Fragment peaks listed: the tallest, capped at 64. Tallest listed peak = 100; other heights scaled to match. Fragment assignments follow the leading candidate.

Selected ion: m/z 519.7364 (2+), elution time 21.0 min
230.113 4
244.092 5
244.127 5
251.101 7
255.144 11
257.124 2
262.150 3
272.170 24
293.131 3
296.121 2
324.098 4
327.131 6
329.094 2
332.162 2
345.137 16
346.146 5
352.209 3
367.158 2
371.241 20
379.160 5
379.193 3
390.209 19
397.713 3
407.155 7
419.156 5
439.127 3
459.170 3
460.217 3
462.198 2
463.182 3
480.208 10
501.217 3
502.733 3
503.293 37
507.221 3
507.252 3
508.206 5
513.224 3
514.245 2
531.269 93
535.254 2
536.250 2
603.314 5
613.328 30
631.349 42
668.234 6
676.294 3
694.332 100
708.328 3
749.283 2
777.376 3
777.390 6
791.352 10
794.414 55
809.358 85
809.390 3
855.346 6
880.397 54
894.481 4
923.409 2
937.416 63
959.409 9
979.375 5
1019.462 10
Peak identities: 272.170: y2, 371.241: y3, 531.269: y4, 694.332: y5, 809.358: y6, 880.397: y7, 937.416: y8, 230.113: b3, 345.137: b4, 508.206: b5, 668.234: b6, 255.144: y2-17, 514.245: y4-17, 791.352: y6-18, 327.131: b4-18, 749.283: b7-18, 480.208: a5, 244.092: internal-GAD, 324.098: internal-YC[+57.0215], 407.155: internal-GADY, 439.127: internal-DYC[+57.0215]
Proposed peptides:
1. TGADYC[+57.0215]VPR, 0.99
Modified residues: carbamidomethylation on C6; Molecular formula: C43H67N13O15S; Calculated monoisotopic mass: 1037.4600 Da; Cleavages seen: 7 of 8; Protein: Cyclohexanone monooxygenase (CCNA_02652, A0A0H3CB53); Protein positions: 412-420; Taxon: Caulobacter vibrioides; Precursor neutral mass: 1037.458 Da
Another precursor seems to contribute: SGVYQIQSR (2+), giving 244.127: b3, 262.150: y2, 390.209: y3, 503.293: y4, 631.349: y5, 794.414: y6

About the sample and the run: The origin of the sample is Caulobacter vibrioides NA1000. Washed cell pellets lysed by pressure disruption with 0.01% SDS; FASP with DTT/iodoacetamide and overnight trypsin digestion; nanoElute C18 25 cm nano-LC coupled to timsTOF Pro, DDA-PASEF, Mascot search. The sample: strain: NA1000; material: whole cells. The protease used was trypsin. Acquisition was done on timsTOF Pro.